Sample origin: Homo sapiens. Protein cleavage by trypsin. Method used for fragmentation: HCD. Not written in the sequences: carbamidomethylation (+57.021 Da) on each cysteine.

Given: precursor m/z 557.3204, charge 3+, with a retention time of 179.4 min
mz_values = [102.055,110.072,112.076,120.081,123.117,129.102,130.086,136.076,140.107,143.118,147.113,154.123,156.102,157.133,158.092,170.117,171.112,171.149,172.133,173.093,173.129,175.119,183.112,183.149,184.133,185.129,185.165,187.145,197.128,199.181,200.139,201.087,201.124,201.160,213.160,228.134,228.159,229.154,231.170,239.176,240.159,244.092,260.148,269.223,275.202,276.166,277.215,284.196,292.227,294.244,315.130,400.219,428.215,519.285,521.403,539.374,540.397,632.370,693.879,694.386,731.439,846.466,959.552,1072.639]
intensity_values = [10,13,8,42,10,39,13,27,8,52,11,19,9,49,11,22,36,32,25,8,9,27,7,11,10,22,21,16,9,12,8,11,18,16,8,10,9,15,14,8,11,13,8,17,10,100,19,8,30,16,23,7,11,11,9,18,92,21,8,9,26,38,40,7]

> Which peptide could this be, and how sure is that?
VAIAENLLDVIKDTR - almost certain, 99%

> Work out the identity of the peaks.
m/z 102.055: immonium E
m/z 143.118: a2
m/z 158.092: y1-NH3
m/z 171.112: b2
m/z 175.119: y1
m/z 260.148: y4++
m/z 276.166: y2
m/z 284.196: b3
m/z 315.130: int(AEN)
m/z 428.215: int(IAEN)
m/z 519.285: y4
m/z 632.370: y5
m/z 693.879: y12++
m/z 694.386: y12++ 13C
m/z 731.439: y6
m/z 846.466: y7
m/z 959.552: y8
m/z 1072.639: y9

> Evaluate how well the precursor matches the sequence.
The mass error is -1.0 ppm, as the calculated m/z is 557.3210.